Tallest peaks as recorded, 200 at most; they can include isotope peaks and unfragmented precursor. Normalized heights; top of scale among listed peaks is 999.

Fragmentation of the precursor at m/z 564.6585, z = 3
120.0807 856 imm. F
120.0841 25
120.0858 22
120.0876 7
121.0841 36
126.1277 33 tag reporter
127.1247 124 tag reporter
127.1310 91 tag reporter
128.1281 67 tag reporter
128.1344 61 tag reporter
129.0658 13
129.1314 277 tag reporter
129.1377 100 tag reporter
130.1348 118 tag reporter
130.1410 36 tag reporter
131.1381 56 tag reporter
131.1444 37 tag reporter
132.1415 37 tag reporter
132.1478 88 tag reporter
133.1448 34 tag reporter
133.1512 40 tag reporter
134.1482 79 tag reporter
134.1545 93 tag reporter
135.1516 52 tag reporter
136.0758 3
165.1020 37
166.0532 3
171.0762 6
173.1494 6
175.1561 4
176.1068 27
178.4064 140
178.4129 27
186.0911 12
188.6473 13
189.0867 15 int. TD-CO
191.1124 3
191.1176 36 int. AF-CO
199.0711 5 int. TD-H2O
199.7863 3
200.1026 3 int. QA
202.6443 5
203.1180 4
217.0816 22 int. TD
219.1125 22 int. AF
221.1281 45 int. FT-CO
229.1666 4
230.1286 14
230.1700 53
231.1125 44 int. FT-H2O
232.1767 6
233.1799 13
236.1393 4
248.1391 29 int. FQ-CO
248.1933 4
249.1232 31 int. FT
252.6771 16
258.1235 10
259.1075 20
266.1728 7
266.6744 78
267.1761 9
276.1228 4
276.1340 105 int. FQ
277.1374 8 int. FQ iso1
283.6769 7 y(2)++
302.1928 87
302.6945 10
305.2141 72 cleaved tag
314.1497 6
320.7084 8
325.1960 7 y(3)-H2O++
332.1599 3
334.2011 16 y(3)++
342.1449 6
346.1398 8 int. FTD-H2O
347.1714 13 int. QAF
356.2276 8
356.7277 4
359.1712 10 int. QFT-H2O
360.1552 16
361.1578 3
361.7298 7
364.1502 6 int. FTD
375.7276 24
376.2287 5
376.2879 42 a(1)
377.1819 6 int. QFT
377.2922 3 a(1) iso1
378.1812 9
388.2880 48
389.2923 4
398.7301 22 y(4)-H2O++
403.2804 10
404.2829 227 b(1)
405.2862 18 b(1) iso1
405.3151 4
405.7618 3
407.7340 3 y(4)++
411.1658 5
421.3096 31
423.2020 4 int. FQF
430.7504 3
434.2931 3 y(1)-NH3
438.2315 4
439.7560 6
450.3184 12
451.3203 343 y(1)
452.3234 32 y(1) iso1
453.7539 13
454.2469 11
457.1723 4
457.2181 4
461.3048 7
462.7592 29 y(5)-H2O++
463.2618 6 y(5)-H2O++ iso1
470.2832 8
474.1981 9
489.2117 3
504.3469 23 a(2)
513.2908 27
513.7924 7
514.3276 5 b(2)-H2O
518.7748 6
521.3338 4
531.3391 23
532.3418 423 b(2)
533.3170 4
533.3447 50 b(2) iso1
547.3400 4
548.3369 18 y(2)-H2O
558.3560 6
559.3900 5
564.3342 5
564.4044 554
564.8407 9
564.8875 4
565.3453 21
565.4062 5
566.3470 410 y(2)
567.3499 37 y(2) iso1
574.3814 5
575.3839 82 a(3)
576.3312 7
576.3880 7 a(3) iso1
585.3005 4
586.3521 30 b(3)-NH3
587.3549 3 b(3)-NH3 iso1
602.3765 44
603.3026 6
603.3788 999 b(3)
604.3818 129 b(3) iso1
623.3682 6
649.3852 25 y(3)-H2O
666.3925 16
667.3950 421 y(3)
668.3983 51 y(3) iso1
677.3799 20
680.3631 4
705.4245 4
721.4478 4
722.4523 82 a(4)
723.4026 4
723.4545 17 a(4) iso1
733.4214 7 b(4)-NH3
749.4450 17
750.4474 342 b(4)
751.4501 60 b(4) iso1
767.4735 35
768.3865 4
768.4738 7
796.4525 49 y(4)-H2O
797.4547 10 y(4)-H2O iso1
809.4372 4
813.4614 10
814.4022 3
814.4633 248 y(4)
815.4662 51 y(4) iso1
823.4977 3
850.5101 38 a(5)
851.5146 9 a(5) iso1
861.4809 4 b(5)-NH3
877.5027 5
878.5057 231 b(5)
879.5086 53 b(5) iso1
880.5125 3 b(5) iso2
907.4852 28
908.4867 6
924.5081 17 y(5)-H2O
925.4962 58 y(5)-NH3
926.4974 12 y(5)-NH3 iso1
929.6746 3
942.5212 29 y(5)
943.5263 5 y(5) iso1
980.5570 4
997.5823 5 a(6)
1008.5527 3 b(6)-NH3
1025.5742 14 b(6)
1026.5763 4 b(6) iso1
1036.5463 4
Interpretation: [+304.2071]-VQAFQFTDK[+304.2071]
ID confidence: confident, 99%
Not ruled out: n/a
Mods: a TMTpro tag on the N-terminus and a TMTpro tag on K9 | Monoisotopic mass: 1690.9540 Da | Backbone bonds with an ion: 8 of 8 | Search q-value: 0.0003 | From protein: Peroxiredoxin-1 (PRDX1, Q06830) | Position in protein: 160-168 | Precursor neutral mass: 1690.954 Da | Peptide ends: one end was not made by the enzyme | Residues whose order the peaks leave open: none

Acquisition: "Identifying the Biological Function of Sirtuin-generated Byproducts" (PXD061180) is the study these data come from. Sample species: Homo sapiens. Conditions of this sample: strain: HCT116; material: cell lysate; extract: soluble fraction after 48-58 °C heat gradient; multiplexed treatments: water control, O-acetyl-ADP-ribose, ADP-ribose, nicotinamide, NAD, AMP (1 mM each). The protein sample was treated with trypsin for digestion. MS/MS on Orbitrap Fusion Lumos, fragmentation by HCD.